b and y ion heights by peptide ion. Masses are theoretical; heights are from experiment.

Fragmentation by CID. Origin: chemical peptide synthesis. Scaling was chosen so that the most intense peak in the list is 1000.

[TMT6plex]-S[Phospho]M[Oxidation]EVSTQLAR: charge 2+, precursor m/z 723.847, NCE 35
1272.574  20 <b9>
1201.537  10 <b8>
1050.525  50 <y9>
903.489  30 <y8>
774.447  50 <y7>
772.315  80 <b4>
675.378  1000 <y6>
673.247  50 <b3>
588.346  30 <y5>
487.299  20 <y4>
397.169  40 <b1>

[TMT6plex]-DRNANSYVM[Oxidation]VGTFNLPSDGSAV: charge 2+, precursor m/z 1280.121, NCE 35
1927.953  150 <b15>
1814.869  50 <b14>
1700.826  40 <b13>
1553.758  30 <b12>
1509.725  10 <y15>
1452.710  30 <b11>
1410.657  20 <y14>
1395.689  150 <b10>
1296.620  40 <b9>
1263.622  20 <y13>
1221.582  90 <b21^2>
1186.063  50 <b20^2>
1164.553  60 <y12>
1149.585  230 <b8>
1142.547  30 <b19^2>
1114.036  1000 <b18^2>
1107.532  20 <y11>
1056.523  50 <b17^2>
1050.517  80 <b7>
1013.007  10 <b16^2>
1006.484  20 <y10>
964.480  170 <b15^2>
907.938  130 <b14^2>
887.453  20 <b6>
859.416  30 <y9>
850.917  10 <b13^2>
800.421  30 <b5>
745.373  50 <y8>
686.378  10 <b4>
632.289  260 <y7>
615.341  20 <b3>

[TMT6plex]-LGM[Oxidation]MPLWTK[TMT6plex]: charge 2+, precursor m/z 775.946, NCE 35
1208.637  270 <y8>
1175.615  130 <b8>
1151.615  20 <y7>
1074.568  130 <b7>
1004.580  190 <y6>
888.488  140 <b6>
873.540  1000 <y5>
678.352  340 <b4>
663.403  250 <y3>
547.311  210 <b3>
502.794  30 <y6^2>
477.323  310 <y2>
437.273  10 <y5^2>
400.276  170 <b2>
376.276  210 <y1>
343.254  270 <b1>

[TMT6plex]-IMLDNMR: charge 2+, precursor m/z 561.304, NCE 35
947.489  100 <b6>
816.449  190 <b5>
779.354  240 <y6>
702.406  1000 <b4>
648.313  60 <y5>
587.379  100 <b3>
535.229  40 <y4>
474.295  160 <b2>
420.202  870 <y3>
343.254  150 <b1>
306.159  20 <y2>
175.119  70 <y1>

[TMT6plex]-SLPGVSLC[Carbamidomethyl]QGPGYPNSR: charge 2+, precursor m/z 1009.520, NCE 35
1843.921  10 <b16>
1756.889  10 <b15>
1701.838  100 <y16>
1642.846  20 <b14>
1588.754  1000 <y15>
1545.793  220 <b13>
1491.701  90 <y14>
1434.679  50 <y13>
1382.730  40 <b12>
1335.611  340 <y12>
1248.579  80 <y11>
1228.656  120 <b10>
1171.634  110 <b9>
1135.495  150 <y10>
1043.576  60 <b8>
975.464  70 <y9>
883.545  70 <b7>
851.422  60 <y16^2>
847.406  210 <y8>
794.880  190 <y15^2>
790.384  140 <y7>
770.461  80 <b6>
693.331  20 <y6>
683.429  170 <b5>
636.310  40 <y5>
584.361  100 <b4>
473.247  200 <y4>
430.286  370 <b2>
376.194  30 <y3>
317.202  140 <b1>

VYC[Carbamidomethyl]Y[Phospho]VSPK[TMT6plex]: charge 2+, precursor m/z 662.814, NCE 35
1062.489  30 <y6>
949.353  40 <b7>
902.459  140 <y5>
852.300  310 <b6>
765.268  380 <b5>
613.280  70 <y7^2>
560.361  590 <y3>
531.748  730 <y6^2>
473.328  1000 <y2>
423.170  100 <b3>
376.276  190 <y1>
263.139  20 <b2>

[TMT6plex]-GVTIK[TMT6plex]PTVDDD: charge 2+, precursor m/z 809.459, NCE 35
1369.846  20 <b9>
1331.726  20 <y10>
1254.819  10 <b8>
1232.657  90 <y9>
1131.609  60 <y8>
1054.703  20 <b6>
1018.525  90 <y7>
957.650  220 <b5>
742.940  760 <b10^2>
685.426  1000 <b9^2>
661.268  190 <y6>
627.913  210 <b8^2>
616.832  50 <y9^2>
600.392  130 <b4>
578.379  150 <b7^2>
566.308  20 <y8^2>
564.215  140 <y5>
527.855  60 <b6^2>
509.766  20 <y7^2>
487.308  120 <b3>
479.328  300 <b5^2>
386.260  130 <b2>
287.192  60 <b1>

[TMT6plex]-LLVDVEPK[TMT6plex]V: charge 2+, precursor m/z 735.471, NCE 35
1127.687  220 <y8>
1014.603  250 <y7>
915.535  340 <y6>
898.545  600 <b6>
800.508  600 <y5>
769.502  190 <b5>
701.440  170 <y4>
676.931  380 <b8^2>
670.434  910 <b4>
572.397  1000 <y3>
555.407  290 <b3>
507.805  30 <y7^2>
475.344  40 <y2>
458.271  50 <y6^2>
456.338  450 <b2>
343.254  360 <b1>

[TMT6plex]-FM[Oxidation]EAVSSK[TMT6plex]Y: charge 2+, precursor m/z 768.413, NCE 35
1159.587  190 <y8>
1012.551  310 <y7>
997.486  70 <b7>
910.454  120 <b6>
883.509  920 <y6>
823.422  360 <b5>
812.472  500 <y5>
724.354  280 <b4>
713.403  1000 <y4>
677.876  620 <b8^2>
653.317  380 <b3>
626.371  360 <y3>
580.297  10 <y8^2>
539.339  250 <y2>
524.274  100 <b2>
377.239  400 <b1>

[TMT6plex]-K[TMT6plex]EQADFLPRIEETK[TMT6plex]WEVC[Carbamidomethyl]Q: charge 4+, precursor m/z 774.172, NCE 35
1550.772  20 <y10>
1437.688  20 <y9>
1394.286  10 <b17^2>
1308.646  80 <y8>
1290.746  60 <b7>
1280.231  10 <b15^2>
1254.125  60 <y18^2>
1189.604  70 <y17^2>
1179.603  50 <y7>
1177.662  20 <b6>
1125.575  100 <y16^2>
1090.056  60 <y15^2>
1078.555  40 <y6>
1032.543  680 <y14^2>
1030.593  320 <b5>
1008.562  40 <b13^2>
983.203  220 <b18^3>
959.009  60 <y13^2>
958.038  50 <b12^2>
929.860  590 <b17^3>
915.566  50 <b4>
902.467  200 <y12^2>
896.837  570 <b16^3>
893.517  30 <b11^2>
853.940  230 <y11^2>
844.529  190 <b3>
836.419  30 <y18^3>
828.995  30 <b10^2>
793.405  60 <y17^3>
791.796  130 <b14^3>
727.040  130 <y15^3>
721.297  60 <y5>
719.348  130 <y9^2>
716.471  110 <b2>
694.403  40 <b8^2>
672.710  1000 <b13^3>
654.826  20 <y8^2>
645.877  350 <b7^2>
639.675  20 <y13^3>
639.028  180 <b12^3>
601.980  50 <y12^3>
596.014  220 <b11^3>
590.305  70 <y7^2>
589.335  210 <b6^2>
587.428  80 <b1>
569.629  10 <y11^3>
552.999  10 <b10^3>
539.781  20 <y6^2>
535.218  10 <y4>
515.800  570 <b5^2>
458.287  60 <b4^2>
422.768  130 <b3^2>
406.175  10 <y3>
358.739  180 <b2^2>
307.107  70 <y2>
294.218  20 <b1^2>